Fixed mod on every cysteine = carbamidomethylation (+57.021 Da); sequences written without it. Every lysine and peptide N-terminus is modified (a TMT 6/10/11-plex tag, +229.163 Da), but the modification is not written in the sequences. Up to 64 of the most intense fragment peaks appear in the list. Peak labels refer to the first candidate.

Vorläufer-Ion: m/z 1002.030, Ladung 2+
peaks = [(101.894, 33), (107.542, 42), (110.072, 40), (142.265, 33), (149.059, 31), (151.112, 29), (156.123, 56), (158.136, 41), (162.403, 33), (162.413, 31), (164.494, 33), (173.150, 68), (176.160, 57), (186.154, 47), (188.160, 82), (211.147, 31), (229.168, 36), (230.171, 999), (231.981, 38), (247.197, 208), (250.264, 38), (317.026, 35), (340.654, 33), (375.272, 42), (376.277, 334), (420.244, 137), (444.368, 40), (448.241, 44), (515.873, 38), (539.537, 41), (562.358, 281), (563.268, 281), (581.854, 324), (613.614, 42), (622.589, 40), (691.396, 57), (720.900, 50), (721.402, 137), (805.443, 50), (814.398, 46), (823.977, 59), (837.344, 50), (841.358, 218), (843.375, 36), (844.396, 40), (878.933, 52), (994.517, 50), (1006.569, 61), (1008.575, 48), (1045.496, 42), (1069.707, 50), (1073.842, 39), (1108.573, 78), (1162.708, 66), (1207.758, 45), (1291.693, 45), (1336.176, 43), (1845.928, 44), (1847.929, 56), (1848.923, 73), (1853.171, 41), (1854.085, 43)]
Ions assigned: 230.171 [intact tag], 376.277 [y(1)], 420.244 [a(1)], 448.241 [b(1)], 562.358 [y(2)], 563.268 [b(2)], 581.854 [y(5)^2], 691.396 [y(3)], 720.900 [y(7)^2], 805.443 [y(4)], 814.398 [b(8)^2], 841.358 [b(4)], 1162.708 [y(5)]
Possible peptides:
1. W[+31.9898]DYDKNEWK 90%
PTMs: dioxidation on W1 | Calculated mass: 2002.0405 Da | Explained intensity: 54% | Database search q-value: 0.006 | Protein: Cytochrome c oxidase subunit 4 isoform 1, mitochondrial (Cox4i1, P19783) | Protein positions: 160-168 | Order not shown by the fragments: Y3-D4

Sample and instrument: Taxon: Mus musculus. The protease here was trypsin. The measurements used Q Exactive as the mass spectrometer and HCD for fragmentation.